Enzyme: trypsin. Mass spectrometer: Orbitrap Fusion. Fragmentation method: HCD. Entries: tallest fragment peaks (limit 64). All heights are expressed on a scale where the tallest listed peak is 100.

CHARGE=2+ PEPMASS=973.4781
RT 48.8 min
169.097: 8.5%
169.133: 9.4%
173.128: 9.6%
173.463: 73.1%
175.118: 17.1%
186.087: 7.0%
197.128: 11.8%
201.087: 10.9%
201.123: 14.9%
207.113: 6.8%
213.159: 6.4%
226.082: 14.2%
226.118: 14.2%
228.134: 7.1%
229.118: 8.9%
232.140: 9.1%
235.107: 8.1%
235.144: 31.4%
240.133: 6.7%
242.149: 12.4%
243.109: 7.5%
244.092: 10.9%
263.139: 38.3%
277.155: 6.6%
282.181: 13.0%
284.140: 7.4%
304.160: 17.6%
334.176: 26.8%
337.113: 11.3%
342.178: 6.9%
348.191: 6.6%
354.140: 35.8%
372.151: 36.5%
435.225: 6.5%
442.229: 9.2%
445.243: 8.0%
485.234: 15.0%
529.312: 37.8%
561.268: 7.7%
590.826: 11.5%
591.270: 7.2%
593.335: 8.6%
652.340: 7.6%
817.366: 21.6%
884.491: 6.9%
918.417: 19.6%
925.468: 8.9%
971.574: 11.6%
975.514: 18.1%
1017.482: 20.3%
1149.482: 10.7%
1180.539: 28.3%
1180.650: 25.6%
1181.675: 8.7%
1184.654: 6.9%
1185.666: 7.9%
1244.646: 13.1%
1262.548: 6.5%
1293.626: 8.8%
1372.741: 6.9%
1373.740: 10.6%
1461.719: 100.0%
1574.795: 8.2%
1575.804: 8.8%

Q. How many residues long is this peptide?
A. 17 residues in total.

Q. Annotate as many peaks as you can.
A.
175.118,y1 +R
304.160,y2 +E
591.270,y5 +ATD
817.366,y7 +PE
918.417,y8 +T
1017.482,y9 +V
1180.539,y10 +Y
1293.626,y11 +I
1461.719,y13 +PA
1574.795,y14 +L
244.092,b2 +EN
372.151,b3 +Q
485.234,b4 +L
226.082,b2-H2O
354.140,b3-H2O
282.181,LPA internal
348.191,AIY internal
445.243,PAIY internal
1575.804,y14 iso1

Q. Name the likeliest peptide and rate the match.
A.
  ENQLPAIYVTPEATDER - 99%

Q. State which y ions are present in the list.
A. y1, y2, y5, y7, y8, y9, y10, y11, y13 and y14.

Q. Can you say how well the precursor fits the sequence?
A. The calculated m/z is 973.4787, so the error is -0.6 ppm.